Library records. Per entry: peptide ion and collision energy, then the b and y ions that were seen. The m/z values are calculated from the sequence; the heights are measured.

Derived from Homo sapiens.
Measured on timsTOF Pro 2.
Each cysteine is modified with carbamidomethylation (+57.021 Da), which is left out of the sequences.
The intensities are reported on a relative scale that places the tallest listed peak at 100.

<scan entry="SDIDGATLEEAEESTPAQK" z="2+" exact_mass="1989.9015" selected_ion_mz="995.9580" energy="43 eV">
<mass_to_charge>316.15 431.18 443.26 544.31 631.34 1218.55</mass_to_charge>
<rel_int>100 79 57 84 67 65</rel_int>
<ann>"b3" "b4" "y4" "y5" "y6" "y11"</ann>
</scan>

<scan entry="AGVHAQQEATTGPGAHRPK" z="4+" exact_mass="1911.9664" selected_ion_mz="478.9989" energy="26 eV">
<mass_to_charge>365.19 410.23 460.76 564.29 608.36 611.32 692.35 819.46 892.43</mass_to_charge>
<rel_int>54 100 44 62 29 52 41 42 17</rel_int>
<ann>"b4" "y8++" "y9++" "b6" "y5" "y12++" "b7" "y8" "b9"</ann>
</scan>

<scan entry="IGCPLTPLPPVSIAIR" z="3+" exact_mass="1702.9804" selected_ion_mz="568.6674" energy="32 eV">
<mass_to_charge>331.14 378.24 426.77 428.20 472.32 541.28 559.36 642.33 658.42 739.38 755.48 852.46 852.53 1062.67</mass_to_charge>
<rel_int>38 13 28 26 28 26 63 22 27 28 100 29 48 24</rel_int>
<ann>"b3" "y7++" "y8++" "b4" "y4" "b5" "y5" "b6" "y6" "b7" "y7" "b8" "y8" "y10"</ann>
</scan>

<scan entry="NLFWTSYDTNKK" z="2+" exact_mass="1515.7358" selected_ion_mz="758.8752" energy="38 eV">
<mass_to_charge>375.20 490.30 561.28 605.33 662.33 749.36 768.39 855.42 912.43 956.47 1142.55 1289.62</mass_to_charge>
<rel_int>100 53 45 33 45 52 45 38 41 61 18 34</rel_int>
<ann>"b3" "y4" "b4" "y5" "b5" "b6" "y6" "y7" "b7" "y8" "y9" "y10"</ann>
</scan>

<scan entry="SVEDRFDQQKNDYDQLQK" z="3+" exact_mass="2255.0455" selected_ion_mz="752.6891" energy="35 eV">
<mass_to_charge>275.17 516.31 617.30 631.34 704.35 731.83 794.40 849.37 909.43 934.91 977.43 1023.47 1035.48 1105.49 1279.63</mass_to_charge>
<rel_int>79 52 49 76 100 69 53 31 74 84 29 54 79 52 35</rel_int>
<ann>"y2" "y4" "b10++" "y5" "y11++" "b12++" "y6" "b7" "y7" "b15++" "b8" "y8" "y16++" "b9" "y10"</ann>
</scan>

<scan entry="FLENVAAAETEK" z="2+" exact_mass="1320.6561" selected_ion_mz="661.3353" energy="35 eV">
<mass_to_charge>261.16 276.16 377.20 390.20 504.25 506.25 577.28 603.31 648.32 674.35 719.36 745.39 816.43 818.43 932.47 945.47 1046.52 1061.51 1174.59</mass_to_charge>
<rel_int>23 14 29 26 35 19 17 18 31 7 100 1 9 27 49 14 18 16 7</rel_int>
<ann>"b2" "y2" "y3" "b3" "b4" "y4" "y5" "b5" "y6" "b6" "y7" "b7" "b8" "y8" "y9" "b9" "b10" "y10" "y11"</ann>
</scan>

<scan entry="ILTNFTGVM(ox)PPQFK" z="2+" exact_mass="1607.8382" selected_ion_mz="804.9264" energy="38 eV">
<mass_to_charge>442.27 519.29 589.33 616.35 747.40 763.38 846.47 862.45 919.47 993.51 1020.52 1090.56 1281.63 1382.68</mass_to_charge>
<rel_int>60 57 37 100 50 83 36 79 57 91 69 52 33 48</rel_int>
<ann>"b4" "y4" "b5" "y5" "b7" "y6" "b8" "y7" "y8" "b9" "y9" "b10" "y11" "y12"</ann>
</scan>

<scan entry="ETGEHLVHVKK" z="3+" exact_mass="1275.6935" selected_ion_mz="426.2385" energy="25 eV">
<mass_to_charge>275.21 430.78 511.34 523.81 565.80 574.33 610.40 723.49</mass_to_charge>
<rel_int>41 50 31 50 12 100 47 41</rel_int>
<ann>"y2" "y7++" "y4" "y9++" "b10++" "y10++" "y5" "y6"</ann>
</scan>

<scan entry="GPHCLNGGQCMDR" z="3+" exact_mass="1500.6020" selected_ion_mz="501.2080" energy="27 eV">
<mass_to_charge>290.15 292.14 383.65 397.17 421.19 461.20 565.26 581.22 674.27 679.30 709.28 736.32 766.30 793.34 823.32 921.40 937.36</mass_to_charge>
<rel_int>23 13 21 22 39 17 23 100 19 8 19 27 16 15 12 15 18</rel_int>
<ann>"y2" "b3" "y6++" "b8++" "y3" "b9++" "b5" "y4" "y11++" "b6" "y5" "b7" "y6" "b8" "y7" "b9" "y8"</ann>
</scan>

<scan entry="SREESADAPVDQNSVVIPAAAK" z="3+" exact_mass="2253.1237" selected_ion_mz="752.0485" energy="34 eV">
<mass_to_charge>289.19 360.22 388.16 423.68 457.28 472.21 502.23 521.74 549.32 570.36 579.26 589.26 606.83 643.29 660.29 669.43 700.31 704.89 740.41 743.82 768.50 775.32 793.36 842.89 846.36 855.53 899.43 943.41 969.57 1019.00 1042.48 1097.63 1157.51 1212.66 1285.57 1311.73</mass_to_charge>
<rel_int>48 34 37 36 89 50 41 36 22 53 35 57 29 42 52 100 63 29 45 51 43 42 41 55 70 59 25 33 17 44 56 28 14 22 17 11</rel_int>
<ann>"y3" "y4" "b7++" "b8++" "y5" "b9++" "b4" "b10++" "y11++" "y6" "b11++" "b5" "y12++" "b12++" "b6" "y7" "b13++" "y14++" "y15++" "b14++" "y8" "b7" "b15++" "b16++" "b8" "y9" "b17++" "b9" "y10" "b20++" "b10" "y11" "b11" "y12" "b12" "y13"</ann>
</scan>

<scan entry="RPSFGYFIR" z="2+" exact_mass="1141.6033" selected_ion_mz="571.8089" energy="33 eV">
<mass_to_charge>341.19 488.26 598.33 655.36 708.35 802.42 855.41 889.46 968.50 986.51</mass_to_charge>
<rel_int>53 79 12 35 100 28 33 63 53 35</rel_int>
<ann>"b3" "b4" "y4" "y5" "b6" "y6" "b7" "y7" "b8" "y8"</ann>
</scan>